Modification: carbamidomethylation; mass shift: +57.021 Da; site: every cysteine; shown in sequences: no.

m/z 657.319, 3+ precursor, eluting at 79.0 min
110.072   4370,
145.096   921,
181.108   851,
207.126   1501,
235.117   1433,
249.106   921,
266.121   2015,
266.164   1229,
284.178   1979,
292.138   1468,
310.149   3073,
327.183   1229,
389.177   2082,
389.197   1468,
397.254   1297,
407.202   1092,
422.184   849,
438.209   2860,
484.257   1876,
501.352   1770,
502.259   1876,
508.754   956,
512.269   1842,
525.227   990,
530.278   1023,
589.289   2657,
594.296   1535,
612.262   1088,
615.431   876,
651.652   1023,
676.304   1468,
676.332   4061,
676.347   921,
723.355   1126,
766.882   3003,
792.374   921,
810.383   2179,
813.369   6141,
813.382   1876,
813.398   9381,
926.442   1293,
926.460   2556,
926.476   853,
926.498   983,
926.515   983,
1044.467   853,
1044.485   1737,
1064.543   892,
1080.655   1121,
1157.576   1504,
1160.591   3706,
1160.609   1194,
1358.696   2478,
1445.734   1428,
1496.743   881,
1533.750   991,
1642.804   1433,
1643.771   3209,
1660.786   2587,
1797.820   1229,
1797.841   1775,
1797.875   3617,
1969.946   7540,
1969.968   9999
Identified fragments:
502.259  y4
589.289  y5
676.332  y6
813.382  y7
407.202  y7^2
926.476  y8
1160.591  y10
1358.696  y12
1445.734  y13
723.355  y13^2
766.882  y14^2
1660.786  y15
1797.875  y16
310.149  b3
438.209  b4
612.262  b6
810.383  b8
1044.485  b10
1157.576  b11
484.257  y4-18
1642.804  y15-18
1643.771  y15-17
926.442  y17-17^2
292.138  b3-18
792.374  b8-18
145.096  a2
651.652  p-17^3
1969.968  p
110.072  imm H
Potential peptides:
- TAHQSSPTPHIHSSPTER: firm
PTMs: none; Matched intensity: 52%; Backbone bonds with an ion: 11 of 17; Species: Helicobacter pylori; Residues whose order the peaks leave open: T1-A2, P7-T8, P9-H10, P15-R18

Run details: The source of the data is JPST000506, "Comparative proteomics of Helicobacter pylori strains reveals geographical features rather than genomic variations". Experimental condition: organism: Helicobacter pylori. Digestion was done with trypsin.